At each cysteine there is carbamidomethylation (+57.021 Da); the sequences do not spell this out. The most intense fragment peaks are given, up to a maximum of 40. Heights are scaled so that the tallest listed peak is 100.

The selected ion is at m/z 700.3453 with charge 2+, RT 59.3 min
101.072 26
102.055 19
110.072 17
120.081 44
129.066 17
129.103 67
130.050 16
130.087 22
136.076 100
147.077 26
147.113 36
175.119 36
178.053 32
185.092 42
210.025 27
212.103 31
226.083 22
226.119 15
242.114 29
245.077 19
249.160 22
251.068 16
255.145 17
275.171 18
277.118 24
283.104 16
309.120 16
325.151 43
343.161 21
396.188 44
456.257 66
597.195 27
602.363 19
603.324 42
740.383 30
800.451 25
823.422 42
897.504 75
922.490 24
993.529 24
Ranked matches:
#1 (+42.01)-AAGTAVM(+15.99)HFPSPR, 0.99
Chemical formula: C61H94N18O18S
Monoisotopic mass: 1398.6714 Da
Share of listed intensity explained: 42%
Backbone bonds with an ion: 7 of 12
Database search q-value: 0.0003
Measured neutral mass: 1398.676 Da
Assignments: {"456.257": "y4", "396.188": "b5-H2O", "120.081": "imm F", "325.151": "b4-H2O", "185.092": "b2", "603.324": "y5", "823.422": "y7-CH4SO", "175.119": "y1", "740.383": "y6", "242.114": "b3", "922.490": "y8-CH4SO", "993.529": "y9-CH4SO", "343.161": "b4", "110.072": "imm H", "255.145": "y2-NH3"}

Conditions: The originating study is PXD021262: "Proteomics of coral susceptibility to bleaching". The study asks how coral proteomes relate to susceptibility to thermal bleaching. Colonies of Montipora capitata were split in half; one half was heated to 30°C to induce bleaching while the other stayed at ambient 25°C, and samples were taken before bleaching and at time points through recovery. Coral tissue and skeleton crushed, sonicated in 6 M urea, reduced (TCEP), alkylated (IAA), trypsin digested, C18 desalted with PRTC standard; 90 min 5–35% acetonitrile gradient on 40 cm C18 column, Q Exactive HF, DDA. Proteins were proteolysed with trypsin. The experiment used HCD for fragmentation.